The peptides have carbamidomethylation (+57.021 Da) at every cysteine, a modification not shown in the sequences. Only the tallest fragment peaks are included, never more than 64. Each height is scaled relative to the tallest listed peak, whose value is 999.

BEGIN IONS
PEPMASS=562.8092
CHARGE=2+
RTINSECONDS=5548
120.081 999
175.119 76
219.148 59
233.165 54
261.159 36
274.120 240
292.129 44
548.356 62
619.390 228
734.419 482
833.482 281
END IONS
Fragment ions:
175.119	y_1 +R
548.356	y_4 +FLL
619.390	y_5 +A
734.419	y_6 +D
833.482	y_7 +V
292.129	b_3 +GSF
274.120	b_3-18
233.165	internal FL-28
261.159	internal FL
120.081	Imm-F
Leading candidate: GSFVDAFLLR
Certainty: 99%
Mods: none
Chemical formula: C53H81N13O14
Theoretical neutral mass: 1123.6026 Da
Error: +1.1 ppm
Explained intensity: 98%
Bond coverage: 5 of 9
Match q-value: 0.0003
From protein: Ribosomal protein S19 (rps19, A0A290WKX2)
Location: 9-18
Species: Solanum lycopersicum
Precursor neutral mass: 1123.604 Da

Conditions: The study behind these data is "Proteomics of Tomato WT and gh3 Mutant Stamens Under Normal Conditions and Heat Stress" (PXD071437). The origin of the sample is Solanum lycopersicum. Digestion protease: trypsin. The experiment used Q Exactive as its mass spectrometer.